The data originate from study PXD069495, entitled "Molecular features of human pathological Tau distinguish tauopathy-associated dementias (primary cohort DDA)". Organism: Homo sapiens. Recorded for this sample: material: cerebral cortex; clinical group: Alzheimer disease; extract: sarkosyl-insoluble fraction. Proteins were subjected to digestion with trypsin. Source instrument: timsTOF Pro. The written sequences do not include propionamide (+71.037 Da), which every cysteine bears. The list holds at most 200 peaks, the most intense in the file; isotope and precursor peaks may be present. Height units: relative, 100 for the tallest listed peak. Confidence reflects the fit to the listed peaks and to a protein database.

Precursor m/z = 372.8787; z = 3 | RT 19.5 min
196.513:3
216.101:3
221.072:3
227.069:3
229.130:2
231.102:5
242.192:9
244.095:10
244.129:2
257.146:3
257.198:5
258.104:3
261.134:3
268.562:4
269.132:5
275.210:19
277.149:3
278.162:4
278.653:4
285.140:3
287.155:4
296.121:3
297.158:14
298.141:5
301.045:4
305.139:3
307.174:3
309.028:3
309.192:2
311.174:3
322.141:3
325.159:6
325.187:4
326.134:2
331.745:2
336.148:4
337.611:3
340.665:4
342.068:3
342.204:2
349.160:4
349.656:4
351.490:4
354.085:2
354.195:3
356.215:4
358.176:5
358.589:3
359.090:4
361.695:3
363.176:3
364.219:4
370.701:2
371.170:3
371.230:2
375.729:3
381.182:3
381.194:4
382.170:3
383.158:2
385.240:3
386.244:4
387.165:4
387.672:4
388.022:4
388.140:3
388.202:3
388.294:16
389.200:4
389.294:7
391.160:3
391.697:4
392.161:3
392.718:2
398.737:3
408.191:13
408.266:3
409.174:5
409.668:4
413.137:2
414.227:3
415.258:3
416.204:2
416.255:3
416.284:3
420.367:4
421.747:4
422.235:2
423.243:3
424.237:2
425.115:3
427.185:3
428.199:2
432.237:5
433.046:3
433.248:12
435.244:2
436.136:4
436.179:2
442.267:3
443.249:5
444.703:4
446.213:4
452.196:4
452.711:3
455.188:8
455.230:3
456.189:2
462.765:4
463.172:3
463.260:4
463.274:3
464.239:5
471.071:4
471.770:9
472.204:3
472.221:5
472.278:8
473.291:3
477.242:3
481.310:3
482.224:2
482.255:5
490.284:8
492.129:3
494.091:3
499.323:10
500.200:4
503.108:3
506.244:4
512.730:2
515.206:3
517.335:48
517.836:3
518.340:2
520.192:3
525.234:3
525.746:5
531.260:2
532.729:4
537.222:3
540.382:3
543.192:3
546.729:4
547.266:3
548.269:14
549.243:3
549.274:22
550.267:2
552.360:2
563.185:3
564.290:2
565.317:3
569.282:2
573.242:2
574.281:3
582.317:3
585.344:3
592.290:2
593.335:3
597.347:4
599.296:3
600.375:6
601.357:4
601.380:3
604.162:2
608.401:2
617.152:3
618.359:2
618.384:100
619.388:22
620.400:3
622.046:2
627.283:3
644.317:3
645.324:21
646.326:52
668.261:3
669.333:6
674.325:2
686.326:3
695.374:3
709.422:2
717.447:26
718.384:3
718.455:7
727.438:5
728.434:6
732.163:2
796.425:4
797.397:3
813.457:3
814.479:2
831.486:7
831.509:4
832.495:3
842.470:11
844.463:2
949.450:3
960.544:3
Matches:
1) GVENVTELKK, probability 99%
Modified residues: none
Calculated mass: 1115.6186 Da
Matched intensity: 31%
Cleavages seen: 7 of 9
Observed mass: 1115.614 Da
Order not shown by the fragments: G1-V2
What each peak is: y2-H2O = 257.198 | y2 = 275.210 | internal ELK = 371.230 | b4-H2O = 382.170 | b4-NH3 = 383.158 | y3 = 388.294 | y3 iso1 = 389.294 | y7++ = 416.255 | internal VTEL = 443.249 | y8-H2O++ = 471.770 | internal TELK = 472.278 | b5-NH3 = 482.224 | y4-H2O = 499.323 | y4 = 517.335 | y4 iso1 = 518.340 | y5-H2O = 600.375 | y5-NH3 = 601.357 | y5-H2O iso1 = 601.380 | y5 = 618.384 | y5 iso1 = 619.388 | y6 = 717.447 | y6 iso1 = 718.455 | y7-NH3 = 814.479 | y7 = 831.486 | y7 iso1 = 832.495 | y8 = 960.544